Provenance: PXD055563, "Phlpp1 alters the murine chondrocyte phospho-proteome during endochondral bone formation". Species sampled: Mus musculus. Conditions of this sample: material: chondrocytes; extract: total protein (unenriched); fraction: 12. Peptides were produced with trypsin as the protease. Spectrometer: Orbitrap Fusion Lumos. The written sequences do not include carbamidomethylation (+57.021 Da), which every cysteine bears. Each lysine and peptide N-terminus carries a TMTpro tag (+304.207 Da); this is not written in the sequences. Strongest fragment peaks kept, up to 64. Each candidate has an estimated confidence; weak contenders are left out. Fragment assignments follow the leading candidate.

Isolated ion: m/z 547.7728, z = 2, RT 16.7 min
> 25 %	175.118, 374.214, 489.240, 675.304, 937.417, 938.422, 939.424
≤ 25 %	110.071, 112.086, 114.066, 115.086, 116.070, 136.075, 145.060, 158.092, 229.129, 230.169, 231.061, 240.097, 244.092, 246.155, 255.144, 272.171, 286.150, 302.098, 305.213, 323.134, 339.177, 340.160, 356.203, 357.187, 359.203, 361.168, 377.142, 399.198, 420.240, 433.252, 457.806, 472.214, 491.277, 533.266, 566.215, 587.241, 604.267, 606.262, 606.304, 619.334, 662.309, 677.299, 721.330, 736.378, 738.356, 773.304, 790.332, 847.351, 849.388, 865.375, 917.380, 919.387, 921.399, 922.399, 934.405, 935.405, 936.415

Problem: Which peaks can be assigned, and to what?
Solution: 175.118 = y1, 246.155 = y2, 374.214 = y3, 489.240 = y4, 604.267 = y5, 675.304 = y6, 420.240 = b1, 491.277 = b2, 606.304 = b3, 721.330 = b4, 849.388 = b5, 158.092 = y1-NH3, 229.129 = y2-NH3, 356.203 = y3-H2O, 357.187 = y3-NH3, 472.214 = y4-NH3, 587.241 = y5-NH3, 231.061 = int(DD), 244.092 = int(DQ), 302.098 = int(ADD), 112.086 = Imm-R-NH3, 305.213 = whole tag

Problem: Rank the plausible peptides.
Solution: DADDQAR
Match confidence: 99%

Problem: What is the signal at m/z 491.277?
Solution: The peak at m/z 491.277 is the ion b2, which here means the first 2 residues (DA), charge 1+.

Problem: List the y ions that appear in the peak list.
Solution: y1, y2, y3, y4, y5 and y6.

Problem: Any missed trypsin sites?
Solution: Count: 0.